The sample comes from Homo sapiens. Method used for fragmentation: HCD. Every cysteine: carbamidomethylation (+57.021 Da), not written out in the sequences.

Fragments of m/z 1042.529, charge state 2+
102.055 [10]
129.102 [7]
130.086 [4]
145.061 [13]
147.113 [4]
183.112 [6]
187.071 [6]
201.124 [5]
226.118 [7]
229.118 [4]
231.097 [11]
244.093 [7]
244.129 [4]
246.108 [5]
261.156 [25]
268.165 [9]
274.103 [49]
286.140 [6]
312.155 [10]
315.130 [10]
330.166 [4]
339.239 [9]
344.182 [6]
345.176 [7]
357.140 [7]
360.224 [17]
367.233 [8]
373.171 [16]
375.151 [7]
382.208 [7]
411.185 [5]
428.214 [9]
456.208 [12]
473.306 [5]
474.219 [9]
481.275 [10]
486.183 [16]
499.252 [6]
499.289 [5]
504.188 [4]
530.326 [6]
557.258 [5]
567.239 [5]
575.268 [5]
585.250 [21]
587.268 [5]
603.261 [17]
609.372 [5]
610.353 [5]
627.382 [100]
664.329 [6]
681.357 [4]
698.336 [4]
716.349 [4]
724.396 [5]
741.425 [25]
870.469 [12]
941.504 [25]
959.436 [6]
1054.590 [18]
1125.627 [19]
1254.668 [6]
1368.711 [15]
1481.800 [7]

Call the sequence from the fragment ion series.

Precursor (2+) at m/z 1042.529: neutral mass 2083.043 Da.

From the C-terminus, the y series, with water plus one proton (19.018) as its origin:
y1 147.113: +128.095 = K
y2 261.156: +114.043 = N
y3 360.224: +99.068 = V
y4 473.306: +113.082 = L/I
y5 530.326: +57.020 = G
y6 627.382: +97.056 = P
y7 741.425: +114.043 = N
y8 870.469: +129.044 = E
y9 941.504: +71.035 = A
y10 1054.590: +113.086 = L/I
y11 1125.627: +71.037 = A
y12 1254.668: +129.041 = E
y13 1368.711: +114.043 = N
y14 1481.800: +113.089 = L/I
The gap from the last y ion to the whole peptide (MH+) is 602.25, which corresponds to an unread stretch

b ions read from the N-terminal end; the starting point is a proton (1.007):
b2 145.061: +144.054 = tentatively G + S, order unknown
b3 274.103: +129.042 = E
b4 373.171: +99.068 = V
b5 474.219: +101.048 = T
b6 603.261: +129.042 = E
b7 716.349: +113.088 = L/I
b9 959.436: +243.087 = tentatively D + Q, or E + N, or G + W, order unknown

The steps fix (144.054 Da)EVTELNEALAENPGLVNK, where a mass stands for residues that they leave open. L stands for leucine or isoleucine, which have the same mass.

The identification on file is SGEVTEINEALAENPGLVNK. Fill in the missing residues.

SG weighs 144.053, for the gap of 144.054.
Its calculated mass is 2083.043 Da, and the precursor gives 2083.043.

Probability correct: 99%
Interpreted peaks:
ion	m/z
y6	627.382
b3	274.103
y2	261.156
y9	941.504
y7	741.425
b6-H2O	585.250
y11	1125.627
y10	1054.590
b6	603.261
y3	360.224
b4	373.171
y13	1368.711
b2	145.061
b5-H2O	456.208
y8	870.469
int. TE	231.097
int. EVT-H2O	312.155
int. NEA	315.130
int. PGLVN	481.275
immonium E	102.055
b5	474.219
int. INEA	428.214
int. PGL	268.165
int. PGLV	367.233
int. NPGL	382.208
y14	1481.800
a4	345.176
int. NE	244.093
y1-H2O	129.102
y12	1254.668
int. GE	187.071
y5	530.326
int. TEI	344.182
b9	959.436
int. GEV	286.140
int. VT-H2O	183.112
y7-NH3	724.396
int. VT	201.124
y6-NH3	610.353
y4	473.306
a3	246.108
a6	575.268
int. EV	229.118
b7-H2O	698.336
y2-NH3	244.129
b7	716.349
y1	147.113
int. EVT	330.166
y1-NH3	130.086